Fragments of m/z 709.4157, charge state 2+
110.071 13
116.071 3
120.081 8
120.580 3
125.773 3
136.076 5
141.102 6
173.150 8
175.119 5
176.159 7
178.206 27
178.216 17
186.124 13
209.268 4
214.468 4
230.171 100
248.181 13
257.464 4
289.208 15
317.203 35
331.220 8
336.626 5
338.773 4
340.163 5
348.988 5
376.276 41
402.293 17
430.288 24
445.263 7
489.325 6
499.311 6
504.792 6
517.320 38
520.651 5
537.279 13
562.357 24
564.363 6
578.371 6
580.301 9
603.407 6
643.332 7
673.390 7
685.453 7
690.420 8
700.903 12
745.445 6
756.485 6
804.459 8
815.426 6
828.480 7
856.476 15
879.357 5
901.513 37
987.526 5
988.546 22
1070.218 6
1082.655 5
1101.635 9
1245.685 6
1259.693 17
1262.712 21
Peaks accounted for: 376.276 [y1 +K[TMT6plex]], 562.357 [y2 +W], 690.420 [y3 +Q], 804.459 [y4 +N], 901.513 [y5 +P], 988.546 [y6 +S], 1101.635 [y7 +L], 317.203 [b1 +[TMT6plex]-S], 430.288 [b2 +L], 517.320 [b3 +S], 856.476 [b6 +PNQ], 673.390 [y3-NH3], 499.311 [b3-H2O], 289.208 [a1], 402.293 [a2], 489.325 [a3], 828.480 [a6], 700.903 [precursor-NH3^2+], 340.163 [int. PNQ], 230.171 [whole tag]
Call: [TMT6plex]-SLSPNQWK[TMT6plex] (prob. 0.99)
Precursor mass error: +2.6 ppm
Share of listed intensity explained: 58%
Bonds covered: 7 of 7
Measured neutral mass: 1416.817 Da
Termini: one end was not made by the enzyme
Residues whose order the peaks leave open: none

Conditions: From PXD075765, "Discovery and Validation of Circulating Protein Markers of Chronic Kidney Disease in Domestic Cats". Sample origin: Felis catus. The proteins had been digested by trypsin. Analysis was carried out on Orbitrap Fusion Lumos.